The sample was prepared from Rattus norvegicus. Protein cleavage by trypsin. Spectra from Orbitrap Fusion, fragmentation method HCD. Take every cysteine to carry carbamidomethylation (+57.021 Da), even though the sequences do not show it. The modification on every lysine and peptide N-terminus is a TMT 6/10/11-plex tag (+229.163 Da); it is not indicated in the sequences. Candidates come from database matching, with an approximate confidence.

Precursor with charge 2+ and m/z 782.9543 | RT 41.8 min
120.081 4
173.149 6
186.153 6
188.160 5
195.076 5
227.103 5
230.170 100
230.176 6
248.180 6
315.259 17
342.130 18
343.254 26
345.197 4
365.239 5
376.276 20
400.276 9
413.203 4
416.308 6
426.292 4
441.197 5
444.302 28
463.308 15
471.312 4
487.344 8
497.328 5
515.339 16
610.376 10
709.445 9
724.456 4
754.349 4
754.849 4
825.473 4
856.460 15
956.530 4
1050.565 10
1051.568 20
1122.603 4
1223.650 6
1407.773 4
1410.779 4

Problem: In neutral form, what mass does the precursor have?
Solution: 1563.894 Da, i.e. (m/z − 1.00728) × 2.

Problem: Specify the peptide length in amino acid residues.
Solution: 10 residues in total.

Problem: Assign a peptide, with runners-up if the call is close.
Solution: LTAPEDVFSK, 99%

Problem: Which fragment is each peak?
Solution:
* 120.081 = Imm-F
* 227.103 = int. PE
* 230.170 = whole tag
* 315.259 = a1
* 342.130 = int. PED
* 343.254 = b1
* 376.276 = y1
* 416.308 = a2
* 426.292 = b2-18
* 441.197 = int. PEDV
* 444.302 = b2
* 463.308 = y2
* 487.344 = a3
* 497.328 = b3-18
* 515.339 = b3
* 610.376 = y3
* 709.445 = y4
* 856.460 = b6
* 1050.565 = y7

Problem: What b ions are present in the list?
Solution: b1, b2, b3 and b6.

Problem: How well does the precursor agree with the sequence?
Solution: The m/z should be 782.9530 in theory, so the error is +1.7 ppm.